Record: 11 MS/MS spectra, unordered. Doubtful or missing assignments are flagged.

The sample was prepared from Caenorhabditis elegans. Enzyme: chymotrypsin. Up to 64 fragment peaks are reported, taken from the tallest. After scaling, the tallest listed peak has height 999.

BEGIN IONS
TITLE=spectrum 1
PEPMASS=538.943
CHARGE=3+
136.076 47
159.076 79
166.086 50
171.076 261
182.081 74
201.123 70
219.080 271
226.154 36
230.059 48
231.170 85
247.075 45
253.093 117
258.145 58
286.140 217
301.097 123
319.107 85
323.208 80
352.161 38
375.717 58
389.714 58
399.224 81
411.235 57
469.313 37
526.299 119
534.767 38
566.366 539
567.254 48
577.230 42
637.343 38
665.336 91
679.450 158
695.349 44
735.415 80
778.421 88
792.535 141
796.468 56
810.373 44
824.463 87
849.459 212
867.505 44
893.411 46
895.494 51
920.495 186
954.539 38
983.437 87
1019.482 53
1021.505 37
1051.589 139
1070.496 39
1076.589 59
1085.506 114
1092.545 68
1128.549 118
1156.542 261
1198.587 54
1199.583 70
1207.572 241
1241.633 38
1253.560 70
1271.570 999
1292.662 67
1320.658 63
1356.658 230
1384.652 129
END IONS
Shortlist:
- DAKM(ox)DKSQVHDIVL (confidence 0.80)
Observed mass: 1613.807 Da
Labelled peaks: [(159.076, "a(2)"), (231.170, "y(2)"), (352.161, "int VHD"), (577.230, "b(5)"), (1019.482, "b(9)"), (1092.545, "b(10)-CH4SO"), (1128.549, "a(10)"), (1156.542, "b(10)"), (1207.572, "b(11)-CH4SO"), (1253.560, "b(11)-H2O"), (1271.570, "b(11)"), (1320.658, "b(12)-CH4SO"), (1356.658, "a(12)"), (1384.652, "b(12)")]

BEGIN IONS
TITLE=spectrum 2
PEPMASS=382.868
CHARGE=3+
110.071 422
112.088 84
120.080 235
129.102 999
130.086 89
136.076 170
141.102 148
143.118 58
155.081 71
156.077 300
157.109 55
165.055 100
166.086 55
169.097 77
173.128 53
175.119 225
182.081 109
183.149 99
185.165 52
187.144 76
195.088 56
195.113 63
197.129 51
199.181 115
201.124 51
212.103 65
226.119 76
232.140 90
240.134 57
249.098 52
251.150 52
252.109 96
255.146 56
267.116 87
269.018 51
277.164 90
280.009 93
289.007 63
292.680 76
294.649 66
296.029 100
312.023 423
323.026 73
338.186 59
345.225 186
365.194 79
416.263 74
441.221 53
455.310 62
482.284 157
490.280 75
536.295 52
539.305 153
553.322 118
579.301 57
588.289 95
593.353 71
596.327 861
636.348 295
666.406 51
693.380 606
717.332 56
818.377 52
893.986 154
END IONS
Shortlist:
- KVTTEHERF (confidence 0.85)
Mods: none; Backbone bonds with an ion: 5 of 8; Source protein: Ribosome biogenesis protein NOP53 (Y39B6A.33, Q9NEU5); Observed mass: 1145.582 Da; Stretches of unproven order: K1-T3, E7-R8
Labelled peaks: [(110.071, "H immonium"), (112.088, "R-NH3 immonium"), (120.080, "F immonium"), (166.086, "y(1)"), (226.119, "y(3)²⁺"), (294.649, "y(4)²⁺"), (588.289, "y(4)"), (717.332, "y(5)"), (818.377, "y(6)")]

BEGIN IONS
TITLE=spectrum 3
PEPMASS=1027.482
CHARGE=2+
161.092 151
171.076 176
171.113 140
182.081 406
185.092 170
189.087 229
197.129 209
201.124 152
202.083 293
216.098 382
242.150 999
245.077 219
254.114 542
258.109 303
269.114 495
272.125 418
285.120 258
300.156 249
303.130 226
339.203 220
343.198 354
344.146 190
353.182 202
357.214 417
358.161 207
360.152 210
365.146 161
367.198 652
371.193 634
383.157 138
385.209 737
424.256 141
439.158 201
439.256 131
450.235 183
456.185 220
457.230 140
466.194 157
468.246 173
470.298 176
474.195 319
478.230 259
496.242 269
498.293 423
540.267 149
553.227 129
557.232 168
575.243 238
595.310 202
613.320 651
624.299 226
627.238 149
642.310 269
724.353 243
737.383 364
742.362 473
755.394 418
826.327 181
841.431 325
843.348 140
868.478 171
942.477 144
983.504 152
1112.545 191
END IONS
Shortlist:
- AGLEPSSIIDEVTGNSNTSY (confidence 0.98)
Mods: none; Backbone bonds with an ion: 11 of 19; Source protein: Chaperonin homolog Hsp-60, mitochondrial (hsp-60, P50140); Observed mass: 2052.949 Da; Stretches of unproven order: A1-L3, T13-T18
Labelled peaks: [(182.081, "y(1)"), (242.150, "b(3)"), (254.114, "int PSS-H2O"), (269.114, "y(2)"), (272.125, "int PSS"), (285.120, "int SNT-H2O"), (300.156, "int GLE"), (303.130, "int SNT"), (343.198, "a(4)"), (344.146, "int DEV"), (353.182, "b(4)-H2O"), (358.161, "int IDE"), (360.152, "int TGNS"), (371.193, "b(4)"), (385.209, "int PSSI"), (450.235, "b(5)-H2O"), (457.230, "int IDEV"), (466.194, "y(4)-H2O"), (468.246, "b(5)"), (498.293, "int PSSII"), (553.227, "y(5)-H2O"), (613.320, "int PSSIID"), (624.299, "b(7)-H2O"), (642.310, "b(7)"), (737.383, "b(8)-H2O"), (755.394, "b(8)"), (826.327, "y(8)-NH3"), (843.348, "y(8)"), (868.478, "b(9)"), (983.504, "b(10)"), (1112.545, "b(11)")]

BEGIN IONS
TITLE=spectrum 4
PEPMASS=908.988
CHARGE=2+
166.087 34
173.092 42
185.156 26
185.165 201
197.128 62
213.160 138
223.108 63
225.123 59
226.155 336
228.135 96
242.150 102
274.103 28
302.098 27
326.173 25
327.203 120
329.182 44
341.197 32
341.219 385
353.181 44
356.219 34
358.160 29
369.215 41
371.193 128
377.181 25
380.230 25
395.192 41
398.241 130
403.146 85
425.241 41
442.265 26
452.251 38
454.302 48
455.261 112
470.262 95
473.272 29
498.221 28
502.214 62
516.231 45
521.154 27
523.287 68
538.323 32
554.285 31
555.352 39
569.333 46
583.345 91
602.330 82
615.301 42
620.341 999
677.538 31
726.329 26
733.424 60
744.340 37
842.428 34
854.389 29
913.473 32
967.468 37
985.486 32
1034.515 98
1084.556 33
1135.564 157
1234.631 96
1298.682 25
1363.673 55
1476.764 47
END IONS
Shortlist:
- IVQLEVTGDEIPKTAGF (confidence 0.99)
Mods: none; Backbone bonds with an ion: 12 of 16; Source protein: WD_REPEATS_REGION domain-containing protein (CELE_K05C4.5, Q9XUU8); Observed mass: 1815.961 Da; Stretches of unproven order: I1-V2, G8-E10, T14-A15
Labelled peaks: [(166.087, "y(1)"), (173.092, "int TA"), (185.165, "a(2)"), (213.160, "b(2)"), (223.108, "y(2)"), (226.155, "int PK"), (228.135, "int VQ"), (242.150, "int QL"), (274.103, "int TGD"), (302.098, "int GDE"), (327.203, "int PKT"), (341.219, "b(3)"), (353.181, "int QLE-H2O"), (358.160, "int DEI"), (371.193, "int QLE"), (377.181, "y(4)-H2O"), (395.192, "y(4)"), (398.241, "int PKTA"), (403.146, "int TGDE"), (454.302, "b(4)"), (455.261, "int PKTAG"), (470.262, "int VQLE"), (523.287, "y(5)"), (555.352, "a(5)"), (583.345, "b(5)"), (602.330, "y(6)-H2O"), (620.341, "y(6)"), (733.424, "y(7)"), (1034.515, "y(10)"), (1084.556, "b(10)"), (1135.564, "y(11)"), (1234.631, "y(12)"), (1363.673, "y(13)"), (1476.764, "y(14)")]

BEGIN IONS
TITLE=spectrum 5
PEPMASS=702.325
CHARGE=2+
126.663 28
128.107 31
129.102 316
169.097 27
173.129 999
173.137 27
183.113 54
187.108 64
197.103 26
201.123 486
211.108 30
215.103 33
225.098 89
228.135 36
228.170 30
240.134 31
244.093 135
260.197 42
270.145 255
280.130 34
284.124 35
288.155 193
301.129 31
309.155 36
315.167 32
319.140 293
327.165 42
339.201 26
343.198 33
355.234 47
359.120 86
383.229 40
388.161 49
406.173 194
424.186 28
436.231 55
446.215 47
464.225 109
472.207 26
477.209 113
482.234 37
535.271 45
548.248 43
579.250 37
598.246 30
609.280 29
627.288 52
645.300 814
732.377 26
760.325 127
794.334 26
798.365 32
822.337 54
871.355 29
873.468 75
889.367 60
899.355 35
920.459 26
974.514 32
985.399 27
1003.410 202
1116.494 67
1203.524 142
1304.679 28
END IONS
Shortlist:
- SISINEDPAASHY (confidence 0.99)
Mods: none; Backbone bonds with an ion: 10 of 12; Source protein: Uncharacterized protein (CELE_F08F8.9, Q95ZV9); Observed mass: 1402.635 Da; Stretches of unproven order: S1-I2, H12-Y13
Labelled peaks: [(169.097, "int PA"), (173.129, "a(2)"), (183.113, "b(2)-H2O"), (197.103, "int SH-CO"), (201.123, "b(2)"), (225.098, "int SH"), (228.135, "int IN"), (240.134, "int PAA"), (244.093, "int NE"), (270.145, "b(3)-H2O"), (284.124, "int DPA"), (288.155, "b(3)"), (301.129, "y(2)-H2O"), (315.167, "int SIN"), (319.140, "y(2)"), (327.165, "int PAAS"), (359.120, "int NED"), (383.229, "b(4)-H2O"), (388.161, "y(3)-H2O"), (406.173, "y(3)"), (464.225, "int PAASH"), (472.207, "int INED"), (477.209, "y(4)"), (548.248, "y(5)"), (645.300, "y(6)"), (760.325, "y(7)"), (871.355, "y(8)-H2O"), (889.367, "y(8)"), (985.399, "y(9)-H2O"), (1003.410, "y(9)"), (1116.494, "y(10)"), (1203.524, "y(11)")]

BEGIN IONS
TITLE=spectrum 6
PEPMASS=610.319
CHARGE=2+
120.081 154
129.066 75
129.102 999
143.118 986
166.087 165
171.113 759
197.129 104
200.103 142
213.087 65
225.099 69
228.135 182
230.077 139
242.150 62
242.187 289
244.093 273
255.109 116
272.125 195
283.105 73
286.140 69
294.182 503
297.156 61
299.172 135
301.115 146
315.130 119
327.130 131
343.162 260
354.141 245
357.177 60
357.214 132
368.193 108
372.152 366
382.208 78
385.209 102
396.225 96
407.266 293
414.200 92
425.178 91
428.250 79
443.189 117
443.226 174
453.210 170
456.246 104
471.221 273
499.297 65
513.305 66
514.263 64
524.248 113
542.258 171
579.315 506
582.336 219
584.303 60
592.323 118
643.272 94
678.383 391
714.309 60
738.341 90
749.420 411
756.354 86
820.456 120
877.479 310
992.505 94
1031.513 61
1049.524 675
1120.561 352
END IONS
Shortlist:
- VAGDGAAVGDLKF (confidence 0.99)
Mods: none; Backbone bonds with an ion: 11 of 12; Source protein: Peptidase M16 N-terminal domain-containing protein (ucr-2.3, Q9TZ33); Observed mass: 1218.623 Da; Stretches of unproven order: G9-D10
Labelled peaks: [(120.081, "F immonium"), (129.066, "int AG"), (143.118, "a(2)"), (166.087, "y(1)"), (171.113, "b(2)"), (200.103, "int GAA"), (228.135, "b(3)"), (230.077, "int GDG"), (242.150, "int AAV"), (242.187, "int LK"), (244.093, "int AGD"), (272.125, "int VGD"), (286.140, "int GDL"), (294.182, "y(2)"), (299.172, "int GAAV"), (301.115, "int AGDG"), (315.130, "int DGAA"), (343.162, "b(4)"), (357.214, "int DLK"), (385.209, "int VGDL"), (407.266, "y(3)"), (443.226, "a(6)"), (453.210, "b(6)-H2O"), (471.221, "b(6)"), (514.263, "a(7)"), (524.248, "b(7)-H2O"), (542.258, "b(7)"), (579.315, "y(5)"), (678.383, "y(6)"), (749.420, "y(7)"), (820.456, "y(8)"), (877.479, "y(9)"), (992.505, "y(10)"), (1031.513, "y(11)-H2O"), (1049.524, "y(11)"), (1120.561, "y(12)")]

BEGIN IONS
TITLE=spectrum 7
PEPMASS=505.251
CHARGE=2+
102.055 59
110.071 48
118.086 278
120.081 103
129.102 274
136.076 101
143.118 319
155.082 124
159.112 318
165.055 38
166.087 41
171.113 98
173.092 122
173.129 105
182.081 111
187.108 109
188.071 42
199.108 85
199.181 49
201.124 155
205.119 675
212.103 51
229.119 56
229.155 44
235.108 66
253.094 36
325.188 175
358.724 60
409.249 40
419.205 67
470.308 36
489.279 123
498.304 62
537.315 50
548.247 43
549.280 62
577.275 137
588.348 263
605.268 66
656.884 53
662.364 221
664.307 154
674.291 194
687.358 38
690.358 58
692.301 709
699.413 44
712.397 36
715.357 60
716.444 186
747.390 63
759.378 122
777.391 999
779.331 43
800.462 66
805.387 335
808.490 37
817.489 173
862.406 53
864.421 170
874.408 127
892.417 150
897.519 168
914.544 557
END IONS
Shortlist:
- DFREGSISV (confidence 0.99)
Mods: none; Backbone bonds with an ion: 6 of 8; Source protein: 2-hydroxyacyl-CoA lyase 2 (T26C12.1, O61856); Observed mass: 1008.487 Da; Stretches of unproven order: D1-R3
Labelled peaks: [(102.055, "E immonium"), (118.086, "y(1)"), (120.081, "F immonium"), (187.108, "y(2)-H2O"), (205.119, "y(2)"), (235.108, "a(2)"), (419.205, "b(3)"), (548.247, "b(4)"), (577.275, "a(5)"), (605.268, "b(5)"), (664.307, "a(6)"), (674.291, "b(6)-H2O"), (692.301, "b(6)"), (777.391, "a(7)"), (805.387, "b(7)"), (864.421, "a(8)"), (874.408, "b(8)-H2O"), (892.417, "b(8)")]

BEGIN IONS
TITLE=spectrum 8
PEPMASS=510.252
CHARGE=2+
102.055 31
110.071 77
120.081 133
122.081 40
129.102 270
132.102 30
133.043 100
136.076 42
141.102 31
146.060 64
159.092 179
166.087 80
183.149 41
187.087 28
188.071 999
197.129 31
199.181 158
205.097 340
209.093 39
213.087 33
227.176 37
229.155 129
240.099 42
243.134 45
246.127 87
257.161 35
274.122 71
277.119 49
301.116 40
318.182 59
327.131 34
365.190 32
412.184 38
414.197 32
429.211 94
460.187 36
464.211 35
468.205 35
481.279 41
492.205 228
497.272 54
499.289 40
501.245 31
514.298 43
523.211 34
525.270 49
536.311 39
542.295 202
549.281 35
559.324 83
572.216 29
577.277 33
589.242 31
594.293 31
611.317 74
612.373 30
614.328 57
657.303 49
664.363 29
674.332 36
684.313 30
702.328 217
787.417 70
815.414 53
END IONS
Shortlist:
- KNGEIC(cam)IW (confidence 0.99)
Mods: carbamidomethylation on C6; Backbone bonds with an ion: 4 of 7; Source protein: NLE domain-containing protein (gldi-1, Q9TYV3); Observed mass: 1018.489 Da; Stretches of unproven order: K1-E4
Labelled peaks: [(102.055, "E immonium"), (133.043, "C(cam) immonium"), (159.092, "W immonium"), (187.087, "y(1)-H2O"), (205.097, "y(1)"), (301.116, "int NGE"), (318.182, "y(2)"), (412.184, "b(4)-NH3"), (414.197, "int NGEI"), (429.211, "b(4)"), (460.187, "int GEIC(cam)"), (501.245, "parent-H2O²⁺"), (514.298, "a(5)"), (525.270, "b(5)-NH3"), (542.295, "b(5)"), (674.332, "a(6)"), (684.313, "b(6)-H2O"), (702.328, "b(6)"), (787.417, "a(7)"), (815.414, "b(7)")]

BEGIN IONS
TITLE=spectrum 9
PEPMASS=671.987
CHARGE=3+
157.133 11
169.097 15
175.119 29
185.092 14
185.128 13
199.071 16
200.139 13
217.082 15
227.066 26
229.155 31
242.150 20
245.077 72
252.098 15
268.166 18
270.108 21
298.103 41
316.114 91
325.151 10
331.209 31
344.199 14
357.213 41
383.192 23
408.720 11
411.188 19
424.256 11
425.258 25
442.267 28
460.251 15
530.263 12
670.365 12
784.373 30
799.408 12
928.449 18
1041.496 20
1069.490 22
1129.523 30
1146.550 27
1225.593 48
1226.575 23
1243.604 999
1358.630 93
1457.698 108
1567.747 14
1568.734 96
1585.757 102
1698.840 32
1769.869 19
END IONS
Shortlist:
- EDALQVDPSNEEAREGVR (confidence 0.99)
Mods: none; Backbone bonds with an ion: 14 of 17; Source protein: Stress-induced-phosphoprotein 1 (sti-1, O16259); Observed mass: 2012.939 Da; Stretches of unproven order: E1-D2, A13-R14, G16-V17
Labelled peaks: [(157.133, "int AL-CO"), (175.119, "y(1)"), (185.092, "int PS"), (185.128, "int AL"), (217.082, "a(2)"), (227.066, "b(2)-H2O"), (242.150, "int LQ"), (245.077, "b(2)"), (298.103, "b(3)-H2O"), (316.114, "b(3)"), (331.209, "y(3)"), (344.199, "y(6)²⁺"), (408.720, "y(7)²⁺"), (411.188, "b(4)-H2O"), (460.251, "y(4)"), (530.263, "y(9)²⁺"), (670.365, "y(6)-NH3"), (784.373, "y(14)-H2O²⁺"), (799.408, "y(7)-NH3"), (928.449, "y(8)-NH3"), (1069.490, "b(10)"), (1129.523, "y(10)-NH3"), (1146.550, "y(10)"), (1225.593, "y(11)-H2O"), (1226.575, "y(11)-NH3"), (1243.604, "y(11)"), (1358.630, "y(12)"), (1457.698, "y(13)"), (1567.747, "y(14)-H2O"), (1568.734, "y(14)-NH3"), (1585.757, "y(14)"), (1698.840, "y(15)"), (1769.869, "y(16)")]

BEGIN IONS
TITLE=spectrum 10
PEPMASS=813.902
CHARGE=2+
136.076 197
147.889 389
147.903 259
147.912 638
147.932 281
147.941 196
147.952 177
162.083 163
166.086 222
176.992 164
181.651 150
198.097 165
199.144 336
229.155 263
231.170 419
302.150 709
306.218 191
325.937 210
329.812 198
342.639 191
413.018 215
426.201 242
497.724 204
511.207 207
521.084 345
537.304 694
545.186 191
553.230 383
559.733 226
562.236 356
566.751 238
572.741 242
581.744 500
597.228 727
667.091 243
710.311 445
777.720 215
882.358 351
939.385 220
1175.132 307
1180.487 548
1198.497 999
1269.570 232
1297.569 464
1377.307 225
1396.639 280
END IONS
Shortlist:
- SQDHEIGDGTTGVVVL (confidence 0.90)
Mods: none; Backbone bonds with an ion: 7 of 15; Source protein: T-complex protein 1 subunit epsilon (cct-5, P47209); Observed mass: 1625.789 Da; Stretches of unproven order: S1-E5, G7-D8, T10-G12, V15-L16
Labelled peaks: [(231.170, "y(2)"), (562.236, "b(11)-H2O²⁺"), (597.228, "b(5)"), (710.311, "b(6)"), (882.358, "b(8)"), (939.385, "b(9)"), (1180.487, "b(12)-H2O"), (1198.497, "b(12)"), (1269.570, "a(13)"), (1297.569, "b(13)"), (1396.639, "b(14)")]

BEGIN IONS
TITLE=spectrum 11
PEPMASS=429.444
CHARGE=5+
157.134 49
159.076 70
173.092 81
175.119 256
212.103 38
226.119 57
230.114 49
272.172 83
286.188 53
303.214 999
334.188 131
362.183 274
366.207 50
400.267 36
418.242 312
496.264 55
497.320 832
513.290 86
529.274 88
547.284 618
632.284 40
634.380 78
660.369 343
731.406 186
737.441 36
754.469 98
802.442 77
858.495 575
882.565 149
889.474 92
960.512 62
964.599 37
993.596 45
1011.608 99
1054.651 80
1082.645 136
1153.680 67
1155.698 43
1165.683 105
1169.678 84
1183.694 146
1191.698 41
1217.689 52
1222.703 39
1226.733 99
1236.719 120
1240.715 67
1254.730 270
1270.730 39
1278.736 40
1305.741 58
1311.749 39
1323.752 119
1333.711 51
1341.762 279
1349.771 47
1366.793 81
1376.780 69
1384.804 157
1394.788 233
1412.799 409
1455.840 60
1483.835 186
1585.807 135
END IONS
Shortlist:
- RRAEIKKEATASAAIEDKR (confidence 0.99)
Mods: none; Backbone bonds with an ion: 14 of 18; Source protein: U3 small nucleolar RNA-associated protein 15 homolog (CELE_Y23H5B.5, Q9N477); Observed mass: 2142.184 Da; Stretches of unproven order: R1-E4, I5-K6
Labelled peaks: [(159.076, "int AS"), (173.092, "int AT"), (175.119, "y(1)"), (212.103, "int ASA-H2O"), (230.114, "int ASA"), (286.188, "y(2)-NH3"), (303.214, "y(2)"), (366.207, "y(6)²⁺"), (418.242, "y(3)"), (496.264, "b(4)-NH3"), (513.290, "b(4)"), (529.274, "y(4)-H2O"), (547.284, "y(4)"), (660.369, "y(5)"), (731.406, "y(6)"), (737.441, "b(6)-NH3"), (754.469, "b(6)"), (802.442, "y(7)"), (882.565, "b(7)"), (889.474, "y(8)"), (960.512, "y(9)"), (993.596, "b(8)-H2O"), (1011.608, "b(8)"), (1054.651, "a(9)"), (1082.645, "b(9)"), (1155.698, "a(10)"), (1165.683, "b(10)-H2O"), (1183.694, "b(10)"), (1226.733, "a(11)"), (1236.719, "b(11)-H2O"), (1254.730, "b(11)"), (1323.752, "b(12)-H2O"), (1341.762, "b(12)"), (1384.804, "a(13)"), (1394.788, "b(13)-H2O"), (1412.799, "b(13)"), (1455.840, "a(14)"), (1483.835, "b(14)")]